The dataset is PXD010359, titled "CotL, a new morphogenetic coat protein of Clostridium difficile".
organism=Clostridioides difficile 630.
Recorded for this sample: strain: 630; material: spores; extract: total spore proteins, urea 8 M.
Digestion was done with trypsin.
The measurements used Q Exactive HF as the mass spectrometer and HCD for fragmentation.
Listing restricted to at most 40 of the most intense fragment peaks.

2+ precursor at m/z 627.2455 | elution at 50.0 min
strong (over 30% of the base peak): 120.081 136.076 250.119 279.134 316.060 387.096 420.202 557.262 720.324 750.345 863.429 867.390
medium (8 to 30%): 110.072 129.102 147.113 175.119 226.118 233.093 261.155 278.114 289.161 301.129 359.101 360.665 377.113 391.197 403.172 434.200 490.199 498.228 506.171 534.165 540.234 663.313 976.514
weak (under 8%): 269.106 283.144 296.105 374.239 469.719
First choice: C(pyrocam)DGAFYHMNR [0.75]
Measured neutral mass: 1252.476 Da
Fragment ions:
  175.119 y1
  289.161 y2
  420.202 y3
  557.262 y4
  720.324 y5
  360.665 y5++
  867.390 y6
  434.200 y6++
  469.719 y7++
  498.228 y8++
  316.060 b3
  387.096 b4
  534.165 b5
  403.172 y3-NH3
  540.234 y4-NH3
  359.101 a4
  506.171 a5
  269.106 int(HM)
  301.129 int(YH)
  110.072 immonium H
  120.081 immonium F
  136.076 immonium Y